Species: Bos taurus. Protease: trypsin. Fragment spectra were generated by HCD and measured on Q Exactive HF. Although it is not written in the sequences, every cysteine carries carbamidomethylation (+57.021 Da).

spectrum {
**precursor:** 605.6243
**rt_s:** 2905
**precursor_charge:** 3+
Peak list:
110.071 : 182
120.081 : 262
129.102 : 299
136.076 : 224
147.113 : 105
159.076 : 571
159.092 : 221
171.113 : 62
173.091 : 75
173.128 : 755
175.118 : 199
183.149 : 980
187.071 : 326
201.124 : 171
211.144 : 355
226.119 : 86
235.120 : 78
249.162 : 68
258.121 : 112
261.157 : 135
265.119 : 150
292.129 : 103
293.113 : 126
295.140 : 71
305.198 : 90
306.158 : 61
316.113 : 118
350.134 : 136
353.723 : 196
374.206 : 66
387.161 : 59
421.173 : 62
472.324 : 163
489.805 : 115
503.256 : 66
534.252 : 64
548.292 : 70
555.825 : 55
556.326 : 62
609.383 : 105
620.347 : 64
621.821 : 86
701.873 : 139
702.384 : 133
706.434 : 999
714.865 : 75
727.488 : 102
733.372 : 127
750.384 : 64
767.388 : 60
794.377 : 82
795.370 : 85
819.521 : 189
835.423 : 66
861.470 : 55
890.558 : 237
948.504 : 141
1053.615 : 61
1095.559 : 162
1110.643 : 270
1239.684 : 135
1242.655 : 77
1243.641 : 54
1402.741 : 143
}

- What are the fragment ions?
  147.113 is y1, 261.157 is y2, 733.372 is y6, 861.470 is y7, 948.504 is y8, 1095.559 is y9, 548.292 is y9 2+, 1242.655 is y10, 621.821 is y10 2+, 714.865 is y11 2+, 750.384 is y12 2+, 187.071 is b2, 316.113 is b3, 129.102 is y1-H2O, 159.076 is a2, 120.081 is immonium F, 159.092 is immonium W

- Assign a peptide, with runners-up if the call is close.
  1. DAEAWFFSKTEELNK, probability 99%

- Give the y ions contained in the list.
  y1, y2, y6, y7, y8, y9, y10, y11 and y12.

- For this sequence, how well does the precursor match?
  Using the theoretical m/z of 605.6247, one obtains an error of -0.7 ppm.

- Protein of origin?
  KRT15 protein (KRT15, Q17QL7), residues 290 to 304.

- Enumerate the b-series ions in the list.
  b2 and b3.